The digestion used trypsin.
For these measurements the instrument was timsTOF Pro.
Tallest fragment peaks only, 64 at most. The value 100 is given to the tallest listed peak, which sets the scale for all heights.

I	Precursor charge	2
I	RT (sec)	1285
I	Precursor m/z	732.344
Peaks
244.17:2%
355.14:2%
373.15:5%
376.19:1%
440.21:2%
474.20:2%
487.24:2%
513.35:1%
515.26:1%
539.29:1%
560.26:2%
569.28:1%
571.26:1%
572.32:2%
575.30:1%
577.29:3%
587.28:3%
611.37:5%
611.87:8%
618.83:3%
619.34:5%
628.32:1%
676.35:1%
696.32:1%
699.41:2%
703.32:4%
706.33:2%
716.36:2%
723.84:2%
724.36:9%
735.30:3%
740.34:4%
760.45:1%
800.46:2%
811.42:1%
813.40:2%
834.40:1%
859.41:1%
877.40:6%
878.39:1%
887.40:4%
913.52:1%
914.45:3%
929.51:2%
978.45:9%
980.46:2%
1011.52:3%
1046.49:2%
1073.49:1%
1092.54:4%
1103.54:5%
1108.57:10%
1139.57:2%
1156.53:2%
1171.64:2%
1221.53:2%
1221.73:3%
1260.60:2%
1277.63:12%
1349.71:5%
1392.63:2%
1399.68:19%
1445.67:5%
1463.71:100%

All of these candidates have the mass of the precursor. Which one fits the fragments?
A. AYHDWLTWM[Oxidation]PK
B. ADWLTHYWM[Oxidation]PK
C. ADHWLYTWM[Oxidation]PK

Candidate B.

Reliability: almost certain
Peak assignments:
244.17: y2
355.14: b3-H2O
373.15: b3
515.26: internal LTHY
560.26: y4-NH3
569.28: b5-H2O
577.29: y4
587.28: b5
676.35: y5-CH4SO
706.33: b6-H2O
723.84: parent-NH3++
740.34: y5
859.41: a7
877.40: y6
887.40: b7
914.45: y7-CH4SO
978.45: y7
1073.49: b8
1260.60: y9-NH3
1277.63: y9
1392.63: y10